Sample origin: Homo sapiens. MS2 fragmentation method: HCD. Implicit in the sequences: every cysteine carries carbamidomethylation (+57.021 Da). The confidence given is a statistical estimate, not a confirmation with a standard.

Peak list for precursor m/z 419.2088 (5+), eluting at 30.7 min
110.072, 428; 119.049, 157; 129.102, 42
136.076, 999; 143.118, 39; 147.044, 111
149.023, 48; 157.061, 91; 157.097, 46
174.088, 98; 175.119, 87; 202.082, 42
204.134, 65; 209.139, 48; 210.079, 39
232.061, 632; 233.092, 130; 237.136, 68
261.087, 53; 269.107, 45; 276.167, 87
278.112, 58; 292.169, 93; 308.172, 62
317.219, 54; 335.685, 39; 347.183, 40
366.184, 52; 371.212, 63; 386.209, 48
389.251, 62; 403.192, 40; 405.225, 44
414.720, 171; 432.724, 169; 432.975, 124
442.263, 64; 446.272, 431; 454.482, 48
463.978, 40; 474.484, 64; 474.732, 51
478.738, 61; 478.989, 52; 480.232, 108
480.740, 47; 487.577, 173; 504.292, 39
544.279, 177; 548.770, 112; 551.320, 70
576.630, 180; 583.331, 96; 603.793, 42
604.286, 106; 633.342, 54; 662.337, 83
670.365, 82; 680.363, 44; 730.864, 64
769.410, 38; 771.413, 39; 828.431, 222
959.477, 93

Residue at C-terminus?
Arginine (R)

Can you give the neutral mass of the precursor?
The expression (m/z − 1.00728) × 5 evaluates to 2091.008 Da.

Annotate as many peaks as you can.
175.119 → y1 +R
276.167 → y2 +T
389.251 → y3 +I
446.272 → y4 +G
583.331 → y5 +H
292.169 → y5++
670.365 → y6 +S
335.685 → y6++
771.413 → y7 +T
386.209 → y7++
828.431 → y8 +G
414.720 → y8++
959.477 → y9 +M
548.770 → y10++ +H
366.184 → y10+++
662.337 → y12++ +VQ
730.864 → y13++ +H
487.577 → y13+++
544.279 → y15+++ +GL
576.630 → y16+++ +P
278.112 → b2 +YN
603.793 → y11-H2O++
604.286 → y11-NH3++
261.087 → b2-NH3
174.088 → int. NS-CO
202.082 → int. NS
209.139 → int. HV-CO
237.136 → int. HV
269.107 → int. HM
308.172 → int. GLH
405.225 → int. PGLH
504.292 → int. PGLHV
110.072 → Imm-H
136.076 → Imm-Y

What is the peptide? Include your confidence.
YNSPGLHVQHMGTSHGITR
ID confidence: firm
Other possibilities: n/a

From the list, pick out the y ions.
y1, y2, y3, y4, y5, y6, y7, y8, y9, y10, y12, y13, y15 and y16.